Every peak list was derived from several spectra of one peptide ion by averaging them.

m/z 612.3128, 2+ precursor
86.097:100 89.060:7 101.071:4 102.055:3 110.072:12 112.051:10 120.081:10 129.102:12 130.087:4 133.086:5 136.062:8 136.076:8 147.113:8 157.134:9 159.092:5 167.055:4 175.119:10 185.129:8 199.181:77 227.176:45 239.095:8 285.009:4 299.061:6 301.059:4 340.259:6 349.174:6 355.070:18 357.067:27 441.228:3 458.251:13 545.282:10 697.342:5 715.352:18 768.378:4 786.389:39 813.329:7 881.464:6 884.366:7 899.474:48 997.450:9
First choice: LILAS[+79.9663]TSPWR, 0.85 or LILAST[+79.9663]SPWR, 0.10
Modified residues: phosphorylation on S5
Elemental formula: C53H87N14O17P
Calculated monoisotopic mass: 1222.6111 Da
Backbone bonds with an ion: 6 of 9
Order taken from the database: S5-T6, P8-W9
Fragment ions (best match): imm L/I = 86.097; int(LA-CO) = 157.134; imm W = 159.092; y1 = 175.119; int(LA) = 185.129; a2 = 199.181; b2 = 227.176; b3 = 340.259; y3-NH3 = 441.228; y3 = 458.251; y4 = 545.282; y6-H3PO4 = 715.352; y7-H3PO4 = 786.389; y6 = 813.329; y7 = 884.366; y8-H3PO4 = 899.474; y8 = 997.450

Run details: This sample is of Escherichia coli origin. These are HCD spectra.